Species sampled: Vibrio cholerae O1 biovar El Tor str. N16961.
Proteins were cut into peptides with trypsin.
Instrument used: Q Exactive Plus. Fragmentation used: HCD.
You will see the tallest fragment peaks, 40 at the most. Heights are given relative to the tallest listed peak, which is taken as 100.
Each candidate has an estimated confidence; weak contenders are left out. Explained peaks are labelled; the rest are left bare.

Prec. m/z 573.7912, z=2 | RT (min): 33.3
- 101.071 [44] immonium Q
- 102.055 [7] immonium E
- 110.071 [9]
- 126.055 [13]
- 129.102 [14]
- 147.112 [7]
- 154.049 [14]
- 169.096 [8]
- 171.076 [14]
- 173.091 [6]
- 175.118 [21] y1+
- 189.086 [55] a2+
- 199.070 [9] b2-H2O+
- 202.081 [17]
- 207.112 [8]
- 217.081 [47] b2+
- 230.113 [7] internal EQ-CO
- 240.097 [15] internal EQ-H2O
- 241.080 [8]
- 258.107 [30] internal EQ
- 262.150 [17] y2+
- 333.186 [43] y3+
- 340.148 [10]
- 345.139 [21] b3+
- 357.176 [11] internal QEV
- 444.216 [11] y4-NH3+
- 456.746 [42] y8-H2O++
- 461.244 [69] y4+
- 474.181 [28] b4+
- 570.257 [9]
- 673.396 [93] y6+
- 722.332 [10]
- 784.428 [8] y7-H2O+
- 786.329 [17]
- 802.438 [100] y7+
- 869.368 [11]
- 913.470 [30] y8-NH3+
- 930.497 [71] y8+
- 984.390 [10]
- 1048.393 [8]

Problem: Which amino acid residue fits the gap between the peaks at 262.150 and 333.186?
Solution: Observed difference: 71.036. Matching residue: alanine (A). Residue mass: 71.037.

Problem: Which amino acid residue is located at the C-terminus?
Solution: Arginine, i.e. R.

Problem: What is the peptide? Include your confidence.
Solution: SEQEVLQASR
Probability correct: 99%
Not ruled out: none